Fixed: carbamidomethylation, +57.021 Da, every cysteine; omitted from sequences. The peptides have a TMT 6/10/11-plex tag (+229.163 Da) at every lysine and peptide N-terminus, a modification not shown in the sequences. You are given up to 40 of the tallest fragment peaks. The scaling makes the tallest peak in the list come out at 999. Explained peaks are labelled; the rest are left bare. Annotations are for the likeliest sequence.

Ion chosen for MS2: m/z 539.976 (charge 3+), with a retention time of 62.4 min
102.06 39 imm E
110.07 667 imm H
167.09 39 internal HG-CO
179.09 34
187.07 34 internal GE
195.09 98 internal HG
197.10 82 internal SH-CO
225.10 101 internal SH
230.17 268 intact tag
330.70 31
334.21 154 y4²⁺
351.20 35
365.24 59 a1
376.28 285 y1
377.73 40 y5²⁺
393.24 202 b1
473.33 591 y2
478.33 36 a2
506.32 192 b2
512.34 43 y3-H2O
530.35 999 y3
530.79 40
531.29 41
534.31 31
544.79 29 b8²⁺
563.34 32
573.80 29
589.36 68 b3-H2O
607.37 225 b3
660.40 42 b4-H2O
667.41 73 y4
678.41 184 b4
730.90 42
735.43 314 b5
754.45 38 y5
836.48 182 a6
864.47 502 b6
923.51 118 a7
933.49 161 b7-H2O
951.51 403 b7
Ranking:
1) YLTAGESHGPK (prob. 99%)
Modified residues: only the fixed ones
Monoisotopic mass: 1616.8928 Da
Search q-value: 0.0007
Species: Desulfitobacterium hafniense
Observed mass: 1616.906 Da
Residues whose order the peaks leave open: none

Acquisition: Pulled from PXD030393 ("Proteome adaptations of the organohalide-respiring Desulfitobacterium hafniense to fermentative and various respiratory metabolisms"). Material from Desulfitobacterium hafniense DCB-2 was analysed. The peptides come from proteins digested with trypsin. Instrument = Orbitrap Fusion Lumos; fragmentation = HCD.